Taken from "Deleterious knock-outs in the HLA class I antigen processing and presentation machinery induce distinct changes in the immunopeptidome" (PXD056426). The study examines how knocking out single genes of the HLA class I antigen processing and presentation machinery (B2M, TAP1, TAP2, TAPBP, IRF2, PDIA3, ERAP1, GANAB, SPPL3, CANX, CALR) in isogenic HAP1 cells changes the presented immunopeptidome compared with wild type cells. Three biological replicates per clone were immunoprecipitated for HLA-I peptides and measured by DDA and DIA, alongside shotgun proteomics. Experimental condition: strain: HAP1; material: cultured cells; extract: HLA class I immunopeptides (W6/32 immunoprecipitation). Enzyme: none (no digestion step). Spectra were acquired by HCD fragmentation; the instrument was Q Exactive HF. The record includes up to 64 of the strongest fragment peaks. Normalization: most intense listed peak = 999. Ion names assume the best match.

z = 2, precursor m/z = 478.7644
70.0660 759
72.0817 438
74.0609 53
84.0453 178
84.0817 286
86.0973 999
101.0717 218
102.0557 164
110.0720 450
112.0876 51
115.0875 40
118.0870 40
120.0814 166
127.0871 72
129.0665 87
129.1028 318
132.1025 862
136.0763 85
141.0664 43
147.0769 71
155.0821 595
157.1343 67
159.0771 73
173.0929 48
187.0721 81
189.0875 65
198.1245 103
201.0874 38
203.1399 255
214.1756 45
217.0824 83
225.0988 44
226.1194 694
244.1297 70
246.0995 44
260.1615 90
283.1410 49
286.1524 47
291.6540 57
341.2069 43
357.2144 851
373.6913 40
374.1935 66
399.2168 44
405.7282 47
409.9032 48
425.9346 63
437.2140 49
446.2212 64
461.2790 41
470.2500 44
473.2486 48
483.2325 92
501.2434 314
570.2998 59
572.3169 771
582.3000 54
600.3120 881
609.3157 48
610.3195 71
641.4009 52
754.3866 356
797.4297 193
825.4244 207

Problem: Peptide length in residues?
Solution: 9 amino acid residues.

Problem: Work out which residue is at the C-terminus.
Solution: Leucine or isoleucine, L/I.

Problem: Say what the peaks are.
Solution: y1 = 132.10; y2 = 203.14; y3 = 260.16; y4 = 357.21; b2 = 286.15; b4 = 501.24; b5 = 600.31; b7 = 754.39; b8 = 825.42; b4-18 = 483.23; b5-18 = 582.30; b5-18^2 = 291.65; a4 = 473.25; a5 = 572.32; a8 = 797.43; precursor-17^2 = 470.25; int PG-28 = 127.09; int GA = 129.07; int PG = 155.08; int PGA = 226.12; imm. P = 70.07; imm. V = 72.08; imm. E-18 = 84.05; imm. L/I = 86.10; imm. Q = 101.07; imm. E = 102.06; imm. R-17 = 112.09

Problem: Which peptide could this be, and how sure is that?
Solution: REQSVPGAL, 0.99

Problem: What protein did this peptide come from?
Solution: LIX1-like protein (LIX1L, Q8IVB5), residues 283 to 291.